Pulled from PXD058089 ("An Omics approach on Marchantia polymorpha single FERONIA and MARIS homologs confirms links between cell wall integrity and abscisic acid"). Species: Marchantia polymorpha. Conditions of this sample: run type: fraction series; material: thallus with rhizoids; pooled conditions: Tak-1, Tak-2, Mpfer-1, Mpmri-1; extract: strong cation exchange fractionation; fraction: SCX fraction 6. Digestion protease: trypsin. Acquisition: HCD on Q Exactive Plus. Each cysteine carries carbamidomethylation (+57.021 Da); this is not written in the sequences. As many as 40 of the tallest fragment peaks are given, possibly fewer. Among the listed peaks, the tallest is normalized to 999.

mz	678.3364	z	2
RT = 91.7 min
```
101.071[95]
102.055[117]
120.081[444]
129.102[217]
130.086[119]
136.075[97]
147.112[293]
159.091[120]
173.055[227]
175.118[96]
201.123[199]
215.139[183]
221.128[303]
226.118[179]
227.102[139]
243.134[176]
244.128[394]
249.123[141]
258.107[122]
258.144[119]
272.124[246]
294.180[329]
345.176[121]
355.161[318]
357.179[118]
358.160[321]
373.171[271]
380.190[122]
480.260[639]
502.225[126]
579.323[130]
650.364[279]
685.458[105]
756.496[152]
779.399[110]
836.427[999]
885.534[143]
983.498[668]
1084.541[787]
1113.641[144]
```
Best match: N[Deamidated]GVTFGEAVWFK, probability 0.99
Modified residues: deamidation on N1 | Calculated mass: 1354.6558 Da | Mass error: +1.8 ppm | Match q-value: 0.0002 | Protein match: Chlorophyll a-b binding protein, chloroplastic (AXG93_1527s1090, A0A176WAT8)
Fragment assignments:
147.11	y1
294.18	y2
480.26	y3
579.32	y4
650.36	y5
779.40	y6
836.43	y7
983.50	y8
1084.54	y9
173.06	b2
272.12	b3
373.17	b4
129.10	y1-H2O
130.09	y1-NH3
355.16	b4-H2O
502.23	b5-H2O
244.13	a3
345.18	a4
201.12	internal-VT
221.13	internal-TF-CO
249.12	internal-TF
258.11	internal-GEA
258.14	internal-GVT
357.18	internal-GEAV
102.06	immonium E
120.08	immonium F
159.09	immonium W